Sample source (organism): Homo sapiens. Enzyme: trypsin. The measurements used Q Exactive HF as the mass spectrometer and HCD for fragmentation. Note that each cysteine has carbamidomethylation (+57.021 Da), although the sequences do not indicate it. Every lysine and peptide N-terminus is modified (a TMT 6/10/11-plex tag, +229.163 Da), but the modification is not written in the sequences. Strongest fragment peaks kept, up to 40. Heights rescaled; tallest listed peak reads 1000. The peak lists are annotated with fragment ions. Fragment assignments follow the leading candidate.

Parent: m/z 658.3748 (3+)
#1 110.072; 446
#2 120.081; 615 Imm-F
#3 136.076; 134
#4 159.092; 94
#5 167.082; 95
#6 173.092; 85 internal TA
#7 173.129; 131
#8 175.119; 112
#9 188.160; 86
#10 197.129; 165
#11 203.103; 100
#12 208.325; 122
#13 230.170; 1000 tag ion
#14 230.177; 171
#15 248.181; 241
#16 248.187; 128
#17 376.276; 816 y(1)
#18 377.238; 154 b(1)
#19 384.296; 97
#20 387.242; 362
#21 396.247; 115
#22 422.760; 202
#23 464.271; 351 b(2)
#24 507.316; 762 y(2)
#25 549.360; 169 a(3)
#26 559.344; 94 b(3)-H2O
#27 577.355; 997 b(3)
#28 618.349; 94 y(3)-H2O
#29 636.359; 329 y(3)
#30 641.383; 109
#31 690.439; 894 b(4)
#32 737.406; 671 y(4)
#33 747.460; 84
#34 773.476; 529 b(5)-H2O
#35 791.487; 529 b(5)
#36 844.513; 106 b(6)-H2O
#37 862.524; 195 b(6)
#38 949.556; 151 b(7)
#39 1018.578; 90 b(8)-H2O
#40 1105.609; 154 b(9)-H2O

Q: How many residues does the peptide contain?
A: Residue count: 14.

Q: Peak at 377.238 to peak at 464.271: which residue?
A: The residue mass of serine (S) is 87.032, which matches the gap of 87.033.

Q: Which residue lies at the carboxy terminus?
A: K = lysine.

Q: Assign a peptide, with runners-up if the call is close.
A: FSLLTASSSITEMK, probability 99%

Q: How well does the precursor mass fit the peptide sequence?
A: Against the calculated m/z of 658.3725, the error is +3.5 ppm.

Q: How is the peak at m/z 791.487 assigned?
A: The annotation at m/z 791.487 is b(5), which stands for the first 5 residues (FSLLT), charge 1+.

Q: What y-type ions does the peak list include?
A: y1, y2, y3 and y4.

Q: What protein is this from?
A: Brefeldin A-inhibited guanine nucleotide-exchange protein 2 (ARFGEF2, Q9Y6D5), residues 951 to 964.